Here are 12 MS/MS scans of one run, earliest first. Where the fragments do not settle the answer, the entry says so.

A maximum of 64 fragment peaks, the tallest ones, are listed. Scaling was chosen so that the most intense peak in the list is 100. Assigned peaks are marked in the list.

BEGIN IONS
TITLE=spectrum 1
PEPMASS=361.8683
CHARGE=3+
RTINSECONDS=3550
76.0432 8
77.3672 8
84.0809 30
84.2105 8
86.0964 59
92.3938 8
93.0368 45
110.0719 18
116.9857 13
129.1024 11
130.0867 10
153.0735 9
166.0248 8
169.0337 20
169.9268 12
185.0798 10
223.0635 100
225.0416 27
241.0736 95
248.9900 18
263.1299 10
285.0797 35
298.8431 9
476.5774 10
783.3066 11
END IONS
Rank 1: no reliable match

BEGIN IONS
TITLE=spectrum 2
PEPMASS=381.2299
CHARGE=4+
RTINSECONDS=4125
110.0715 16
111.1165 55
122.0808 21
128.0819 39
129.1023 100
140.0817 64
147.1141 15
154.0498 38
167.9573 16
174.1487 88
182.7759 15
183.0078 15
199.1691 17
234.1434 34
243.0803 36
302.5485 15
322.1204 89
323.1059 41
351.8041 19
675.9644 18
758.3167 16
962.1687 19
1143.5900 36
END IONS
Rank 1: no peptide assigned

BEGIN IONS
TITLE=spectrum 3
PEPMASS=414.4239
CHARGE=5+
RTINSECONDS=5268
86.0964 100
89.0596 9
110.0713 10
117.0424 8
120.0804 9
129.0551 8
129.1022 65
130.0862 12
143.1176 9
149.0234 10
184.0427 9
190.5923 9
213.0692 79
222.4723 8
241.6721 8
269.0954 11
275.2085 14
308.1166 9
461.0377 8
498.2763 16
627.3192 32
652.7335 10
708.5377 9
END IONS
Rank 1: no confident match

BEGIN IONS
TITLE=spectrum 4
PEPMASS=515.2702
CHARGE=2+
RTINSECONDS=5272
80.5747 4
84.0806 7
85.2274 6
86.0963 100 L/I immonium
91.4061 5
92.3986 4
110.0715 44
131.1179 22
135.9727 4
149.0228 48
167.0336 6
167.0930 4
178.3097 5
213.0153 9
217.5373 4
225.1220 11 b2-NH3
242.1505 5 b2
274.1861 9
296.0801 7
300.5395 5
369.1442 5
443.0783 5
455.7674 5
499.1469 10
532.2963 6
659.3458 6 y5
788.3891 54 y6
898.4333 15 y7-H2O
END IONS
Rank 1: IQEQVQER
Estimated probability: 0.45

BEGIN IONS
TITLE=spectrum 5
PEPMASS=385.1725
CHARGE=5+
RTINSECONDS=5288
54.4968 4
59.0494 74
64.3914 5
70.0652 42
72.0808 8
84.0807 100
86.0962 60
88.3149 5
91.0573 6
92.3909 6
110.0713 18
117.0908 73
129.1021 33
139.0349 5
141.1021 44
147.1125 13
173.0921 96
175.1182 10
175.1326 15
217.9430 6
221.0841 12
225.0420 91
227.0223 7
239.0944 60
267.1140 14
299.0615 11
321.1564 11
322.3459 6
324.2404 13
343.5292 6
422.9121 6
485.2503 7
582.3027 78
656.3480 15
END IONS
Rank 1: no reliable match

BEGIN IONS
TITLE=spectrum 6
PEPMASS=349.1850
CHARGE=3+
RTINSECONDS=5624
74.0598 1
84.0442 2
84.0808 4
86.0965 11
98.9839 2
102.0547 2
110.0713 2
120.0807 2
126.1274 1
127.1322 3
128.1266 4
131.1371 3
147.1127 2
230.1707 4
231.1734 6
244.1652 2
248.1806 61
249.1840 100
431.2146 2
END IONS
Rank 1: no confident match

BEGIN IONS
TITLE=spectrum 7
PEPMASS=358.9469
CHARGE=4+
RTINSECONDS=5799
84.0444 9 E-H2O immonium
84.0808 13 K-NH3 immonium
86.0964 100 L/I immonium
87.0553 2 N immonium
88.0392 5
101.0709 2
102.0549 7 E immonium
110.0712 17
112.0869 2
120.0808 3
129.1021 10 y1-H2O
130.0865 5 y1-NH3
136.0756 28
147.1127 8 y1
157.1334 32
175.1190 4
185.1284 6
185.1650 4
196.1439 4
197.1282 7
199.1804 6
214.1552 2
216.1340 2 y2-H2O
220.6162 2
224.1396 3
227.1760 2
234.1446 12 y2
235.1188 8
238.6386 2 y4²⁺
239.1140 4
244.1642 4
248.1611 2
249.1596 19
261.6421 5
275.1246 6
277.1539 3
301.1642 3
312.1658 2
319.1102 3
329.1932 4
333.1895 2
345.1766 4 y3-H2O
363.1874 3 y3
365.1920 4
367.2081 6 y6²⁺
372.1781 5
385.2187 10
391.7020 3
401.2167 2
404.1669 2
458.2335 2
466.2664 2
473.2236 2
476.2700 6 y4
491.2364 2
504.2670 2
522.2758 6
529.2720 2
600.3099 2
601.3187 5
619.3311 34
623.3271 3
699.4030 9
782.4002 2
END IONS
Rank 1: KTNENLEKIESK
Estimated probability: 0.85
Modifications: none | Molecular formula: C60H105N17O23 | Mass error: +1.1 ppm | Cleavages seen: 5 of 11 | Order taken from the database: K1-L6, E7-K8

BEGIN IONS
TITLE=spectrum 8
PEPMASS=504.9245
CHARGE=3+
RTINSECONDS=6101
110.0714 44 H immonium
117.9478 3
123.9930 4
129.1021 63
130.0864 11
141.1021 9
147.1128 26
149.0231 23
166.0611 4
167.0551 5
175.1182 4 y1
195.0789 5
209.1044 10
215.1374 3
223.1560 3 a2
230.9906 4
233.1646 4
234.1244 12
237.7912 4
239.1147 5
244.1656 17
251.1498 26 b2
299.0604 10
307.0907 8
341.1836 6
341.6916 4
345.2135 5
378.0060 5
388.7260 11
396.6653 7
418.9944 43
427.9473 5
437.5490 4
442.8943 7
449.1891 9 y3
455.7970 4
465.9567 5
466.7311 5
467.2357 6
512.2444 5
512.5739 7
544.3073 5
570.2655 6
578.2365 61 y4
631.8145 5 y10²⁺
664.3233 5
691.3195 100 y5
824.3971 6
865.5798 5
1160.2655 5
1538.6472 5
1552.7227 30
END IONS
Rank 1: LHTKNEVLENC[Carbamidomethyl]R
Estimated probability: 0.90
Modifications: carbamidomethylation on C11 | Molecular formula: C62H105N21O21S | Mass error: +0.1 ppm | Cleavages seen: 5 of 11 | Order taken from the database: L1-H2, T3-V7, N10-C11

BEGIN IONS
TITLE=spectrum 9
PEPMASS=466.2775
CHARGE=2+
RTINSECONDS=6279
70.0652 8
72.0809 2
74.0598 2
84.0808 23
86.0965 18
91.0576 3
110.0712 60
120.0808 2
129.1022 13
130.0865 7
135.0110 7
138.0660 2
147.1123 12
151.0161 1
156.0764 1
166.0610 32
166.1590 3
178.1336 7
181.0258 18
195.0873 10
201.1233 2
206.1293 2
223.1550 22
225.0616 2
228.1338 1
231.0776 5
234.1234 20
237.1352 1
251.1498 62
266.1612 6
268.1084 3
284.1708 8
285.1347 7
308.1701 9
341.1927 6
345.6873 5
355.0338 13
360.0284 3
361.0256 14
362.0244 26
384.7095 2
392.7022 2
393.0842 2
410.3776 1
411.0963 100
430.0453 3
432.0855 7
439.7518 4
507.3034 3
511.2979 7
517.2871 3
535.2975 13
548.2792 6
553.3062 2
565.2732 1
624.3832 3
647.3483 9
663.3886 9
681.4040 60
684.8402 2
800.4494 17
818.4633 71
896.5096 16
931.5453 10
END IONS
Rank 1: no confident match

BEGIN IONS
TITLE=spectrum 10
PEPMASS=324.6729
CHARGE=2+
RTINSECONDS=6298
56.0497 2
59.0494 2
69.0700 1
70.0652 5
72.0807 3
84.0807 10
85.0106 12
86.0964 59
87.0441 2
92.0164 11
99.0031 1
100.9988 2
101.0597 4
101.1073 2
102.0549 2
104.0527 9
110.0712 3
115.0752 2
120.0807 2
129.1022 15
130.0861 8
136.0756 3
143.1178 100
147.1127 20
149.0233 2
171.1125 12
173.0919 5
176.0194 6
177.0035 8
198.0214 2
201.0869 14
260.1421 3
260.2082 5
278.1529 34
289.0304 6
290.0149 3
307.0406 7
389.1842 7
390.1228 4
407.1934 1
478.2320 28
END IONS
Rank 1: unidentified

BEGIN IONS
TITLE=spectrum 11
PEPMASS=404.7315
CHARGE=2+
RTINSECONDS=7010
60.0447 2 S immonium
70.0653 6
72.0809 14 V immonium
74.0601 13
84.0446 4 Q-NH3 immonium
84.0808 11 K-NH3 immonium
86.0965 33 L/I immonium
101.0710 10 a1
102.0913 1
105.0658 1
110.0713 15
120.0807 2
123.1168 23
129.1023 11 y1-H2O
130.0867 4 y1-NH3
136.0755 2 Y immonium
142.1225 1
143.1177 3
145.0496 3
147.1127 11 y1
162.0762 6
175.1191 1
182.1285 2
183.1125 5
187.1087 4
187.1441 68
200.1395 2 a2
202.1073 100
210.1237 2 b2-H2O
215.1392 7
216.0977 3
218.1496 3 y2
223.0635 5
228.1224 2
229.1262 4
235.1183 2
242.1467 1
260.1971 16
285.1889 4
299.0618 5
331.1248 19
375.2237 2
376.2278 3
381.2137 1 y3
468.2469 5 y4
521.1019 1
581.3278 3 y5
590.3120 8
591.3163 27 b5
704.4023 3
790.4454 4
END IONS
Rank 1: QVISYAK
Estimated probability: 0.45
Other contenders: QVLSYAK (0.45)

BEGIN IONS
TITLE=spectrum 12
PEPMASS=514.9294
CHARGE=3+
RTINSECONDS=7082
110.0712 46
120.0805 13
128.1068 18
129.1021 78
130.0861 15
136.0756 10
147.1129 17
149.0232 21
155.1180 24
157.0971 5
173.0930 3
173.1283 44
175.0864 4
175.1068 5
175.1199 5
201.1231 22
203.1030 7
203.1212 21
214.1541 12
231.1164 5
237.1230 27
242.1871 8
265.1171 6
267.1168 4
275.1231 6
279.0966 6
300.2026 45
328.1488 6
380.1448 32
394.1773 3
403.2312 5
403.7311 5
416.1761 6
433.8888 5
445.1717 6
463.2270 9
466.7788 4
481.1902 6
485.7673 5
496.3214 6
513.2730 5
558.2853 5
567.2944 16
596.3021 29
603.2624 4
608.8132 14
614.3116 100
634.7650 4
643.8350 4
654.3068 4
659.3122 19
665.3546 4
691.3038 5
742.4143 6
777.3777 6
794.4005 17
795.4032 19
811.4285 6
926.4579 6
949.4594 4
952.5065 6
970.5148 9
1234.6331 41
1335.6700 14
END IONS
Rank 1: unassigned

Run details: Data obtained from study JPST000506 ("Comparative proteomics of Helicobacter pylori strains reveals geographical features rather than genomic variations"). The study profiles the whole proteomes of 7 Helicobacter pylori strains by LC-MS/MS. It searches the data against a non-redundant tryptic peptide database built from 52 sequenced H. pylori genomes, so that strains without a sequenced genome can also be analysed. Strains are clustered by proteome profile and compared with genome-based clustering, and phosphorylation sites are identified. Recorded for this sample: organism: Helicobacter pylori. Digested with trypsin.